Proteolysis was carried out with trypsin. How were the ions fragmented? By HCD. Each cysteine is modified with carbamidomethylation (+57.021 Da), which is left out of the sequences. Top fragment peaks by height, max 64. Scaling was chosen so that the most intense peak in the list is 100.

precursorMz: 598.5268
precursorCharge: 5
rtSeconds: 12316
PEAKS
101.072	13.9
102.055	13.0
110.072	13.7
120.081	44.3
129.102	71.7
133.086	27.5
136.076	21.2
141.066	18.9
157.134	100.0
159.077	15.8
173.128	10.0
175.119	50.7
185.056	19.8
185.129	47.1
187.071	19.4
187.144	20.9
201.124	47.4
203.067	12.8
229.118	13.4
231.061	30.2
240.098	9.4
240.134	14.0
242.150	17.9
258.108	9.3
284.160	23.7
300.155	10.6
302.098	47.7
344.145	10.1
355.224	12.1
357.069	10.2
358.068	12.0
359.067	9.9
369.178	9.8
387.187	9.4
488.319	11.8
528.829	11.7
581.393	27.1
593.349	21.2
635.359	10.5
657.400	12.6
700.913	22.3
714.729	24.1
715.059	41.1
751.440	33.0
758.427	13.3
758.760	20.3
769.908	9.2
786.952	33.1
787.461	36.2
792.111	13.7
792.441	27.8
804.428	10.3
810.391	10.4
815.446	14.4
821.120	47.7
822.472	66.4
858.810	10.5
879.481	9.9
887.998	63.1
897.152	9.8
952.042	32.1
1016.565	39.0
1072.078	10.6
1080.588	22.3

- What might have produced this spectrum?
  LADDLSTLQEKMAATSKEVARLETLVR, high, 99%

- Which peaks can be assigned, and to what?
  175.119 -> y1+ +R; 488.319 -> y4+ +TLV; 528.829 -> y9++; 593.349 -> y10++ +E; 657.400 -> y11++ +K; 700.913 -> y12++ +S; 751.440 -> y13++ +T; 786.952 -> y14++ +A; 822.472 -> y15++ +A; 887.998 -> y16++ +M; 952.042 -> y17++ +K; 1016.565 -> y18++ +E; 1080.588 -> y19++ +Q; 758.427 -> y20+++ +L; 792.111 -> y21+++ +T; 821.120 -> y22+++ +S; 858.810 -> y23+++ +L; 897.152 -> y24+++ +D; 185.129 -> b2+ +LA; 300.155 -> b3+ +D; 879.481 -> y16-NH3++; 1072.078 -> y19-NH3++; 157.134 -> a2+; 159.077 -> internal-AD-CO; 173.128 -> internal-LS-CO; 187.071 -> internal-AD; 201.124 -> internal-LS; 203.067 -> internal-DD-CO; 229.118 -> internal-DL; 231.061 -> internal-DD; 240.098 -> internal-QE-H2O; 242.150 -> internal-LQ; 258.108 -> internal-QE; 302.098 -> internal-ADD; 344.145 -> internal-DDL; 101.072 -> immonium Q; 102.055 -> immonium E; 758.760 -> y20+++ iso1; 787.461 -> y14++ iso1; 792.441 -> y21+++ iso1